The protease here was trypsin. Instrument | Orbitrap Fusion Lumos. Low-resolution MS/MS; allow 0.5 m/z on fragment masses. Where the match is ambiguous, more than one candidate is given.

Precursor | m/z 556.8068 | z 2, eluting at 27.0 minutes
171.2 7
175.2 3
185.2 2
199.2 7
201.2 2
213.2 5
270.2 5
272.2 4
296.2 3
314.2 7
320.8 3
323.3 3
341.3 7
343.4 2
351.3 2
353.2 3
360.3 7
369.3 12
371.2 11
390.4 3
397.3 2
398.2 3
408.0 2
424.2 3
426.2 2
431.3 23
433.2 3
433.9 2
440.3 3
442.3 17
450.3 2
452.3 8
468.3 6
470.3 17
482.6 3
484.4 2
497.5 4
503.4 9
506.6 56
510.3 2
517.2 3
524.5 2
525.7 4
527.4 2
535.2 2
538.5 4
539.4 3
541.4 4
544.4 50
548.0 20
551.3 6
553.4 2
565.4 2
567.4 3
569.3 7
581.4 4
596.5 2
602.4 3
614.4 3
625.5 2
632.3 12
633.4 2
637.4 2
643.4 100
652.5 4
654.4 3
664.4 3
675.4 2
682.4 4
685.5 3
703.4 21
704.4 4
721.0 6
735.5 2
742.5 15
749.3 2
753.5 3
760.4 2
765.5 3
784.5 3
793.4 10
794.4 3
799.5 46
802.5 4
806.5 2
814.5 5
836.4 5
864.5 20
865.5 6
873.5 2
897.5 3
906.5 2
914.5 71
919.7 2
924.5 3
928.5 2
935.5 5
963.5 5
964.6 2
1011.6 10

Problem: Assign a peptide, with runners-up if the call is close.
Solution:
#1 TPDGVVLAANR (very strong, 99%)

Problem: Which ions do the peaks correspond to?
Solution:
a2 171.2
y1 175.2
b2 199.2
y2-NH3 272.2
b3-H2O 296.2
b3 314.2
b4-H2O 353.2
y3 360.3
b4 371.2
y4 431.3
a5 442.3
b5-H2O 452.3
b5 470.3
y10 2+ 506.6
a6 541.4
y5 544.4
parent-H2O 2+ 548.0
b6-H2O 551.3
b6 569.3
y6 643.4
b7-H2O 664.4
b7 682.4
b8-H2O 735.5
y7 742.5
b8 753.5
y8 799.5
y9-NH3 897.5
y9 914.5
y10 1011.6

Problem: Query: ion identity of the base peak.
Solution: m/z 643.4 is y6: the last 6 residues (VLAANR), charge 1+.